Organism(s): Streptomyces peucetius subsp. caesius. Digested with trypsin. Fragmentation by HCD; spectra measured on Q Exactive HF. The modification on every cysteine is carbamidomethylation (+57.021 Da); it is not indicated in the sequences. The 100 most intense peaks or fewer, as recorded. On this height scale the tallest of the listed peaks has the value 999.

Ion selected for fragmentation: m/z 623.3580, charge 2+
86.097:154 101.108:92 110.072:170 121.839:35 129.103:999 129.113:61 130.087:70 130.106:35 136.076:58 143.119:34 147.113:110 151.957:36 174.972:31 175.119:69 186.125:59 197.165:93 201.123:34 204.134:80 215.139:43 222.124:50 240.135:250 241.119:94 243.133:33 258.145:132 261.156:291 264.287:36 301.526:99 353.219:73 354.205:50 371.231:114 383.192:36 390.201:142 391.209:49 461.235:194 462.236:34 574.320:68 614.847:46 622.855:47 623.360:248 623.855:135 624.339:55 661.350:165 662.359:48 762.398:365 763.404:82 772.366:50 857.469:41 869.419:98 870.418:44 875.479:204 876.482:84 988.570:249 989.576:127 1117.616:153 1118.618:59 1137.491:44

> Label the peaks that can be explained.
ion	m/z
y1	147.113
y2	204.134
y3	261.156
y4	390.201
y5	461.235
y6	574.320
y7	661.350
y8	762.398
y9	875.479
y10	988.570
y11	1117.616
b2	258.145
b3	371.231
y1-H2O	129.103
y1-NH3	130.087
y2-H2O	186.125
y9-H2O	857.469
b2-H2O	240.135
b2-NH3	241.119
b3-H2O	353.219
b3-NH3	354.205
a1	101.108
p-NH3^2+	614.847
p^2+	623.360
SI internal	201.123
LT internal	215.139
EL internal	243.133
imm L/I	86.097
y1-H2O isotope	130.106
y5 isotope	462.236
y7 isotope	662.359
y8 isotope	763.404
y9 isotope	876.482
y10 isotope	989.576
y11 isotope	1118.618

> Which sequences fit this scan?
KELLTSIAEGGK
P(correct): 99%

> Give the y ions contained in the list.
y1, y2, y3, y4, y5, y6, y7, y8, y9, y10 and y11.

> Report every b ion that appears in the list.
b2 and b3.

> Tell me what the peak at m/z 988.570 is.
What appears at m/z 988.570 is y10, namely the last 10 residues (LLTSIAEGGK), charge 1+.